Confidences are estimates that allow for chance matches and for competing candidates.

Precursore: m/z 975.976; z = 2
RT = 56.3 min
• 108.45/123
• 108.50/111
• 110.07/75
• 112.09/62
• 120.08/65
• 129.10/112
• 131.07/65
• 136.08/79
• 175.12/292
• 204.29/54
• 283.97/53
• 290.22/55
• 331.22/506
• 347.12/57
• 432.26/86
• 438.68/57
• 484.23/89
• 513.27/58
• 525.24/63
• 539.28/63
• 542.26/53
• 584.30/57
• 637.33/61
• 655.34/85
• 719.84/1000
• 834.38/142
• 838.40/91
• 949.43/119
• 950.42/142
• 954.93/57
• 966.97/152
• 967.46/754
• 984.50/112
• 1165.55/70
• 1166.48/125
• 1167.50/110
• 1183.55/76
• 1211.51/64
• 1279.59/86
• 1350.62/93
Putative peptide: LGLNDAAITDEFNMDRR
How sure: 99%
Mods: none
Molecular formula: C81H131N25O29S
Theoretical neutral mass: 1949.9265 Da
Explained intensity: 72%
Bond coverage: 8 of 16
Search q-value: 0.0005
Source protein: Small ribosomal subunit protein uS15m (MRPS28, P21771)
Position in protein: 234-250
Neutral mass: 1949.937 Da
Stretches of unproven order: L1-L3, N4-D5, I8-D10, F12-D15
Annotated peaks:
- 175.12: y1
- 331.22: y2
- 838.40: y6
- 719.84: y12^2+
- 834.38: y14^2+
- 513.27: b5
- 584.30: b6
- 655.34: b7
- 984.50: b10
- 949.43: y7-18
- 950.42: y7-17
- 1166.48: y9-17
- 1279.59: y10-17
- 1350.62: y11-17
- 637.33: b7-18
- 966.97: precursor-18^2+
- 967.46: precursor-17^2+
- 112.09: imm. R-17
- 120.08: imm. F

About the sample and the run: The biological material was derived from Saccharomyces cerevisiae. Recorded for this sample: material: mitochondria; genotype: fmp40 deletion; method: Orbitrap Exploris 480, DDA positive mode. The digest was prepared with trypsin. Fragmentation by HCD.